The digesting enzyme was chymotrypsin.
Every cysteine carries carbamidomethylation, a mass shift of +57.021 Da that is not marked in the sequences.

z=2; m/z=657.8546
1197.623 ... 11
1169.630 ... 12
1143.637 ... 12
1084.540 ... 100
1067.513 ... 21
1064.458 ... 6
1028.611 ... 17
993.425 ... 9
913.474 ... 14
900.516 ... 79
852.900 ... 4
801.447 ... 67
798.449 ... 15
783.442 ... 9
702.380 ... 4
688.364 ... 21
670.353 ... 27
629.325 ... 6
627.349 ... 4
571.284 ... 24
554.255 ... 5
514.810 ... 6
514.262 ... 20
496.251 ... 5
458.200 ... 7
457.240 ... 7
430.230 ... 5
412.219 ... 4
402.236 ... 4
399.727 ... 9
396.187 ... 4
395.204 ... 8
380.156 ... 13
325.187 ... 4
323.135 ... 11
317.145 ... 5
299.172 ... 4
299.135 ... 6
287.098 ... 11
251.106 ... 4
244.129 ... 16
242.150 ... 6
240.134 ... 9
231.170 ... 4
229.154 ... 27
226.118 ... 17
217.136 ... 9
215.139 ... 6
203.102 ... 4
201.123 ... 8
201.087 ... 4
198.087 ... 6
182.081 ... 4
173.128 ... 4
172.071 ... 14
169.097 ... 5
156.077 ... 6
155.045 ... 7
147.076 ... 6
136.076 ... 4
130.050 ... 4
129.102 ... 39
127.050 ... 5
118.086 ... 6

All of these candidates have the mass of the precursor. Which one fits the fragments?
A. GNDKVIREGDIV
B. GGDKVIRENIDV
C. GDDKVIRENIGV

Candidate A.

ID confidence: very strong
Identified fragments: 118.086 [y1]; 155.045 [b2-NH3]; 172.071 [b2]; 231.170 [y2]; 244.129 [internal-DK]; 287.098 [b3]; 457.240 [internal-NDKV]; 458.200 [internal-REGD]; 496.251 [b5-H2O]; 514.262 [b5]; 514.810 [y9++]; 627.349 [b6]; 670.353 [y6-H2O]; 688.364 [y6]; 783.442 [b7]; 801.447 [y7]; 900.516 [y8]; 1028.611 [y9]; 1067.513 [b10-NH3]; 1084.540 [b10]; 1143.637 [y10]; 1169.630 [a11]; 1197.623 [b11]